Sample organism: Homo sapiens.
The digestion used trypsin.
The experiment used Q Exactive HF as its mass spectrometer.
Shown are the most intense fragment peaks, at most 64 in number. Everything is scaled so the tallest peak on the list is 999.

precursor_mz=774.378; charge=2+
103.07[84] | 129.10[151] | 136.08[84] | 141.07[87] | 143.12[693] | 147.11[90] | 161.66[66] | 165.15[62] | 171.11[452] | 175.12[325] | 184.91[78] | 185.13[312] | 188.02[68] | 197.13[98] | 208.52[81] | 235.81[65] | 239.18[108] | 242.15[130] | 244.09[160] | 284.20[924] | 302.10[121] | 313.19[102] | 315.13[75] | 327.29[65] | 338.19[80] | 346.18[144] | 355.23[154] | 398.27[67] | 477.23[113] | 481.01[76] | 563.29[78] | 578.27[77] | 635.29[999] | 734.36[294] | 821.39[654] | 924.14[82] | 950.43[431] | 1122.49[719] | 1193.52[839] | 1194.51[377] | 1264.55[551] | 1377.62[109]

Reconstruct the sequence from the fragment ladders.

The neutral mass calculated from the precursor m/z 774.378 and charge 2+ is 1546.741 Da.

The y series goes from the C-terminus, and its starting value is water plus a proton (19.018):
y1 175.12: +156.10 = R
y3 346.18: +171.06 = a gap that may be G + N (this step gives no order)
y4 477.23: +131.05 = M
y5 578.27: +101.04 = T
y6 635.29: +57.02 = G
y7 734.36: +99.07 = V
y8 821.39: +87.03 = S
y9 950.43: +129.04 = E
y10 1122.49: +172.06 = D(+57.02)
y11 1193.52: +71.03 = A
y12 1264.55: +71.03 = A
Subtracting the last y ion from MH+: 283.20 = a gap, not read here

Starting from a proton (1.007), the b series reads from the N-terminus:
b2 171.11: +170.10 = a gap that may be A + V, or G + L/I (this step gives no order)
b3 284.20: +113.09 = L/I
b4 355.23: +71.03 = A

Partial sequence: [170.10]LAAD[+57.0215]ESVGTM[171.06]R. L = Leu or Ile.

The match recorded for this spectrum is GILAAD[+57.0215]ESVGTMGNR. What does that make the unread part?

170.10 Da is GI, whose residues add up to 170.106.
171.06 Da is GN, whose residues add up to 171.064.
Peptide mass: 1546.741 Da (calculated).

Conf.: probable
Assigned peaks: 635.29 y6; 284.20 b3; 1193.52 y11; 1122.49 y10; 143.12 a2; 821.39 y8; 1264.55 y12; 171.11 b2; 950.43 y9; 175.12 y1; 185.13 int(LA); 734.36 y7; 244.09 int(AD[+57.0215]); 355.23 b4; 346.18 y3; 302.10 int(D[+57.0215]E); 477.23 y4; 578.27 y5; 315.13 int(AAD[+57.0215])